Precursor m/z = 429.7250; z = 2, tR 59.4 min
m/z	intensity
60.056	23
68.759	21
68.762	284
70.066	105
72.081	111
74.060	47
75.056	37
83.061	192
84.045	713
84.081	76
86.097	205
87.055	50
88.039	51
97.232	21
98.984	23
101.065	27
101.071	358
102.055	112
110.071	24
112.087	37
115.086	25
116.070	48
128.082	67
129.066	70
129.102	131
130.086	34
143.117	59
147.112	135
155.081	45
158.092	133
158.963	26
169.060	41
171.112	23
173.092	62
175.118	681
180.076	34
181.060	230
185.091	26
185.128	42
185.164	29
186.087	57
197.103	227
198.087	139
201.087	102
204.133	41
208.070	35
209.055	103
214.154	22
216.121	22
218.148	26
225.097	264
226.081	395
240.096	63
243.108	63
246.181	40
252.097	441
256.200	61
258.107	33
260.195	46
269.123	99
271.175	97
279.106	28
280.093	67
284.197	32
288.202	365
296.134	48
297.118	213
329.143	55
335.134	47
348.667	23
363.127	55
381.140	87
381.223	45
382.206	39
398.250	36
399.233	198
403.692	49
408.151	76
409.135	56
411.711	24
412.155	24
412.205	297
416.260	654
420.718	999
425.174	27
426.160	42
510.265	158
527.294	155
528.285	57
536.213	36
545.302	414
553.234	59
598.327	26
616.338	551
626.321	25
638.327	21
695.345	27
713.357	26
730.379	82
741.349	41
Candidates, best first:
1. QNAEQLR, 99%
Monoisotopic mass: 857.4355 Da; Bond coverage: 6 of 6; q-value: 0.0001; Measured neutral mass: 857.435 Da; Residues the ladder does not order: none
Interpreted peaks: 175.118 is y1, 288.202 is y2, 416.260 is y3, 545.302 is y4, 616.338 is y5, 730.379 is y6, 243.108 is b2, 158.092 is y1-NH3, 271.175 is y2-NH3, 398.250 is y3-H2O, 399.233 is y3-NH3, 527.294 is y4-H2O, 598.327 is y5-H2O, 713.357 is y6-NH3, 225.097 is b2-H2O, 226.081 is b2-NH3, 296.134 is b3-H2O, 297.118 is b3-NH3, 425.174 is b4-H2O, 426.160 is b4-NH3, 553.234 is b5-H2O, 101.071 is a1, 420.718 is precursor-H2O(2+), 173.092 is int. AE-CO, 186.087 is int. NA, 201.087 is int. AE, 240.096 is int. EQ-H2O, 258.107 is int. EQ, 329.143 is int. AEQ, 84.045 is immonium E-H2O, 86.097 is immonium L/I, 87.055 is immonium N, 102.055 is immonium E, 112.087 is immonium R-NH3

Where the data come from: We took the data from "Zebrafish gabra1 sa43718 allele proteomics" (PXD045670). Organism(s): Danio rerio. TCA precipitation, PreOmics iST tryptic digestion, C18 nanoLC (180 min gradient), Q Exactive Plus DDA top10 positive mode, label-free spectral counts. Recorded for this sample: material: whole brain homogenate. Protease used: trypsin.